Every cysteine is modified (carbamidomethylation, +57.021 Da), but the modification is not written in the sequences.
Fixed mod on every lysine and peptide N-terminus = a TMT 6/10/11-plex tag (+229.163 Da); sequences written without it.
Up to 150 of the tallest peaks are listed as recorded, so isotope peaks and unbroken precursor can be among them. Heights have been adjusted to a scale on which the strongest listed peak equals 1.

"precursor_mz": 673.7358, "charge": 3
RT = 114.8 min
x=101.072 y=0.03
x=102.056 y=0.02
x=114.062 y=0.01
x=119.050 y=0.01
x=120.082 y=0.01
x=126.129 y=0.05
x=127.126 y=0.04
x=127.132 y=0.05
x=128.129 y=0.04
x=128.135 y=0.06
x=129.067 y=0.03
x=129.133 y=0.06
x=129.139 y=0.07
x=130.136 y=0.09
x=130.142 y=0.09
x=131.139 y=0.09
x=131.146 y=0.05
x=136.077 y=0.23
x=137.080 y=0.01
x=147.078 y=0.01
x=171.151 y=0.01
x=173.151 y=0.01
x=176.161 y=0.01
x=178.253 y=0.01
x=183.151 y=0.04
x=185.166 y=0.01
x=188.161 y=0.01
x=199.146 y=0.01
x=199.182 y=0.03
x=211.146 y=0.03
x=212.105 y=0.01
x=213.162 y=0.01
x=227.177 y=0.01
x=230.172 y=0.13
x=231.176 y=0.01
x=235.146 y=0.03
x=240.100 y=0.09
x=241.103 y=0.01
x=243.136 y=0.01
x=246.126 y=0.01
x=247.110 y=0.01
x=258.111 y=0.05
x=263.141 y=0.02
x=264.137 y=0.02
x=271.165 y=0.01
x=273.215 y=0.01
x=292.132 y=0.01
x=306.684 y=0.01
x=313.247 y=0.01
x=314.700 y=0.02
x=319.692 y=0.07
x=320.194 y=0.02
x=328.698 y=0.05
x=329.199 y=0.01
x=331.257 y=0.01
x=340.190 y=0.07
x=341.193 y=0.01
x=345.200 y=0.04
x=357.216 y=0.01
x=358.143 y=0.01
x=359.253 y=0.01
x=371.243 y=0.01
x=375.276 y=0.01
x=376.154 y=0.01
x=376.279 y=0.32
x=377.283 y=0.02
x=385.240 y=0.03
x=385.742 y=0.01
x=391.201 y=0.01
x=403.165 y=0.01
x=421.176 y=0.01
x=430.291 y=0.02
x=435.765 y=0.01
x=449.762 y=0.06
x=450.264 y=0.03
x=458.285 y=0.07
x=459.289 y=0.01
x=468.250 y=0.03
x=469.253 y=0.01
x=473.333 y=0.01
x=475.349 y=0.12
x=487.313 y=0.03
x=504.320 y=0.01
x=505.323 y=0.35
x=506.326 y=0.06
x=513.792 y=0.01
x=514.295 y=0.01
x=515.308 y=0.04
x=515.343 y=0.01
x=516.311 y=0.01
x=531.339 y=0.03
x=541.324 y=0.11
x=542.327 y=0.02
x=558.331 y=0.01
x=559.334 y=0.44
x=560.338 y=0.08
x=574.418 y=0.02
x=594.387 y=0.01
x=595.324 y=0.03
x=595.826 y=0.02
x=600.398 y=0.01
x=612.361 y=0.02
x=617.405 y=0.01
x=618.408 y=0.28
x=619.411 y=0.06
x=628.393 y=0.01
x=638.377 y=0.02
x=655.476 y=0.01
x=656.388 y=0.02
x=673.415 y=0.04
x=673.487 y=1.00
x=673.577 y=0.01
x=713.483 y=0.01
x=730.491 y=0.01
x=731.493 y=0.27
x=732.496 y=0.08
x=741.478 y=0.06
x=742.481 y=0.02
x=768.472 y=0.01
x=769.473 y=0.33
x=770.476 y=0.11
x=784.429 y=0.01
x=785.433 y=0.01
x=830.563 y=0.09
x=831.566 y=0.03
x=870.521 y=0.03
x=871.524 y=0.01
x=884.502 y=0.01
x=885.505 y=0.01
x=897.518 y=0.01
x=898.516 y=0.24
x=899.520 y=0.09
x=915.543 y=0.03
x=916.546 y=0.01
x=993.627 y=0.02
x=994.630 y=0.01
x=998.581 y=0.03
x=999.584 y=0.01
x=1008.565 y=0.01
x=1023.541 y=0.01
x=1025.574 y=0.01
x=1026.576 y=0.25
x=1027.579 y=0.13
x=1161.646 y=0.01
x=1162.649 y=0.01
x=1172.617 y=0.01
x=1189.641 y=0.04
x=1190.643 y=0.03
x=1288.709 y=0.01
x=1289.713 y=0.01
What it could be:
  DLTPIEQYVLIEK - very strong
Mods: only the fixed ones
Chemical formula: C88[13C]8H157N17[15N]2O27
Calculated mass: 2018.1705 Da
Precursor error: +7.4 ppm
Intensity explained: 73%
Bonds covered: 12 of 12
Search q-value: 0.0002
Taxon: Desulfitobacterium hafniense
Order taken from the database: none
Ion assignments: 376.279 [y(1)]; 505.323 [y(2)]; 618.408 [y(3)]; 731.493 [y(4)]; 830.563 [y(5)]; 993.627 [y(6)]; 345.200 [b(1)]; 458.285 [b(2)]; 559.334 [b(3)]; 656.388 [b(4)]; 769.473 [b(5)]; 898.516 [b(6)]; 1026.576 [b(7)]; 1189.641 [b(8)]; 1288.709 [b(9)]; 359.253 [y(1)-17]; 487.313 [y(2)-18]; 600.398 [y(3)-18]; 713.483 [y(4)-18]; 541.324 [b(3)-18]; 638.377 [b(4)-18]; 1008.565 [b(7)-18]; 1172.617 [b(8)-17]; 430.291 [a(2)]; 531.339 [a(3)]; 628.393 [a(4)]; 741.478 [a(5)]; 870.521 [a(6)]; 998.581 [a(7)]; 1161.646 [a(8)]; 183.151 [internal PI-28]; 185.166 [internal VL-28]; 199.182 [internal LI-28]; 211.146 [internal PI]; 213.162 [internal VL]; 227.177 [internal LI]; 235.146 [internal YV-28]; 240.100 [internal EQ-18]; 243.136 [internal IE]; 258.111 [internal EQ]; 263.141 [internal YV]; 264.137 [internal QY-28]; 292.132 [internal QY]; 340.190 [internal PIE]; 391.201 [internal QYV]; 403.165 [internal EQY-18]; 421.176 [internal EQY]; 468.250 [internal PIEQ]; 101.072 [imm(Q)]; 102.056 [imm(E)]; 136.077 [imm(Y)]; 230.172 [cleaved tag]; 126.129 [reporter ion]; 127.126 [reporter ion]; 127.132 [reporter ion]; 128.129 [reporter ion]; 128.135 [reporter ion]; 129.133 [reporter ion]; 129.139 [reporter ion]; 130.136 [reporter ion]; 130.142 [reporter ion]; 131.139 [reporter ion]; 131.146 [reporter ion]; 137.080 [imm(Y) M+1]; 231.176 [cleaved tag M+1]; 241.103 [internal EQ-18 M+1]; 341.193 [internal PIE M+1]; 377.283 [y(1) M+1]; 459.289 [b(2) M+1]; 469.253 [internal PIEQ M+1]; 506.326 [y(2) M+1]; 542.327 [b(3)-18 M+1]; 560.338 [b(3) M+1]; 619.411 [y(3) M+1]; 732.496 [y(4) M+1]; 742.481 [a(5) M+1]; 770.476 [b(5) M+1]; 831.566 [y(5) M+1]; 871.524 [a(6) M+1]; 899.520 [b(6) M+1]; 994.630 [y(6) M+1]; 999.584 [a(7) M+1]; 1027.579 [b(7) M+1]; 1162.649 [a(8) M+1]; 1190.643 [b(8) M+1]; 1289.713 [b(9) M+1]

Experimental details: The sample under study is from Desulfitobacterium hafniense DCB-2. Digestion was done with trypsin. Fragmentation: HCD; instrument: Orbitrap Fusion Lumos.